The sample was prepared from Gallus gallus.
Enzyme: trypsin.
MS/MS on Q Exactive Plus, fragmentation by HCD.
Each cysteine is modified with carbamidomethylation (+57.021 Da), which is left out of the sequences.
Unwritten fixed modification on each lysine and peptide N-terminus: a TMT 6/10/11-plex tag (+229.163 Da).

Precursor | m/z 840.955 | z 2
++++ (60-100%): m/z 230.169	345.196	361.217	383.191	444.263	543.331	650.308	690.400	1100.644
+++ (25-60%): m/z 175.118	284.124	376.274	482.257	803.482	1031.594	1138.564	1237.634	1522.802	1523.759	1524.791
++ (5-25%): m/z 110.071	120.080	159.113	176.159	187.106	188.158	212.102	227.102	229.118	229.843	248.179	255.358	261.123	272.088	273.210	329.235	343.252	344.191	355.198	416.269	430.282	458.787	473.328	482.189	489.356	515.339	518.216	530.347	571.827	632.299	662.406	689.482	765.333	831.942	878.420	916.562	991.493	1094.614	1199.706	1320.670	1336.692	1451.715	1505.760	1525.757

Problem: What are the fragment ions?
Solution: 120.080 -> imm F, 159.113 -> int. SV-CO, 175.118 -> y1, 187.106 -> int. SV, 229.118 -> int. ID, 230.169 -> tag ion, 344.191 -> y3-NH3, 345.196 -> b1, 361.217 -> y3, 416.269 -> a2, 444.263 -> b2, 515.339 -> a3, 543.331 -> b3, 632.299 -> y6-H2O, 650.308 -> y6, 662.406 -> a4, 690.400 -> b4, 765.333 -> y7, 803.482 -> b5, 831.942 -> precursor-H2O 2+, 878.420 -> y8, 916.562 -> b6, 991.493 -> y9, 1031.594 -> b7, 1138.564 -> y10, 1237.634 -> y11, 1320.670 -> b10, 1336.692 -> y12

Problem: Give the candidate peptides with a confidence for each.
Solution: DVVFLIDSSDSVR
Match probability: 99%
Not ruled out: nothing close